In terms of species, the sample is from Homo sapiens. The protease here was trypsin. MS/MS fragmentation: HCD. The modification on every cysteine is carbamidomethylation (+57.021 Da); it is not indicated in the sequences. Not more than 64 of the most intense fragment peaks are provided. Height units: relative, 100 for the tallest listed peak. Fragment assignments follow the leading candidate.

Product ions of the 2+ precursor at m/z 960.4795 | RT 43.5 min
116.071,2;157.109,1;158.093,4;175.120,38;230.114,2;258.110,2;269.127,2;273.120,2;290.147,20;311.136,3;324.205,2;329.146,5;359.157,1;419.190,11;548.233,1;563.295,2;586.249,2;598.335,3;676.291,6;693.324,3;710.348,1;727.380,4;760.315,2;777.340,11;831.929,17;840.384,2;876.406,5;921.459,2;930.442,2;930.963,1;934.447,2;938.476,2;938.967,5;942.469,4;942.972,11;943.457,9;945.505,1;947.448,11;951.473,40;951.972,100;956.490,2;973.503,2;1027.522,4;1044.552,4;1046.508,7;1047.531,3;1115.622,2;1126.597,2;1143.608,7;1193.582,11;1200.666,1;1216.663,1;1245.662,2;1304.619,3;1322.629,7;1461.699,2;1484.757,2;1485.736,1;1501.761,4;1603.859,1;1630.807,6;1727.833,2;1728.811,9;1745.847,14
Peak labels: 175.120 y1, 290.147 y2, 419.190 y3, 548.233 y4, 676.291 y6, 777.340 y7, 876.406 y8, 947.448 y9, 1046.508 y10, 1193.582 y11, 1322.629 y12, 831.929 y15(2+), 258.110 b2, 329.146 b3, 598.335 b5, 727.380 b6, 973.503 b8, 1044.552 b9, 1143.608 b10, 1501.761 b14, 1630.807 b15, 1745.847 b16, 157.109 y1-H2O, 158.093 y1-NH3, 273.120 y2-NH3, 760.315 y7-NH3, 1304.619 y12-H2O, 1461.699 y13-NH3, 311.136 b3-H2O, 710.348 b6-NH3, 956.490 b8-NH3, 1027.522 b9-NH3, 1126.597 b10-NH3, 1484.757 b14-NH3, 1727.833 b16-H2O, 1728.811 b16-NH3, 230.114 a2, 1115.622 a10, 951.473 precursor-H2O(2+), 951.972 precursor-NH3(2+), 359.157 internal-TGAE
Top hit: QEALREFVAVTGAEEDR (confidence 0.99)
Mods: none; Calculated mass: 1918.9385 Da; Error: +3.1 ppm; Explained intensity: 86%; Cleavages seen: 13 of 16; Protein match: NSFL1 cofactor p47 (NSFL1C, Q9UNZ2); Location: 6-22; Species: Homo sapiens; Measured neutral mass: 1918.944 Da